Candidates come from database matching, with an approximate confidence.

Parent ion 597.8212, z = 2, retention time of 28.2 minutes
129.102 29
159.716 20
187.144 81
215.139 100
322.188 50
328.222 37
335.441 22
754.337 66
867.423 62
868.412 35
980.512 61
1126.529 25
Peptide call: TLLLSTEDFR
Estimated probability: 90%
PTMs: none; Chemical formula: C53H87N13O18; Error: -1.1 ppm; Bond coverage: 4 of 9; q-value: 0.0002; Protein: HD domain-containing protein (CPZ25_017220, A0A4P9CDI3); Location: 10-19
Annotation: {"y2": 322.188, "y6": 754.337, "y7": 867.423, "y8": 980.512, "b2": 215.139, "b3": 328.222, "a2": 187.144}

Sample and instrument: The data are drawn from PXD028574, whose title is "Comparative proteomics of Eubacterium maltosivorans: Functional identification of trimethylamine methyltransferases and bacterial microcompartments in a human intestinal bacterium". The sample analysed here came from Eubacterium maltosivorans. Eubacterium maltosivorans, a human gut bacterium, was grown on different quaternary amines (carnitine, choline, betaine) and a further condition to identify proteins such as trimethylamine methyltransferases and bacterial microcompartment proteins involved in their degradation. Each condition was done in two biological replicates and analysed by shotgun proteomics. Sample details: material: cells; medium: basal medium with 2.5 g/L peptone and 2.5 g/L yeast extract; time: late exponential phase. Digestion of the proteins employed trypsin. Mass spectrometer: Orbitrap Exploris 480. Fragmentation method: HCD.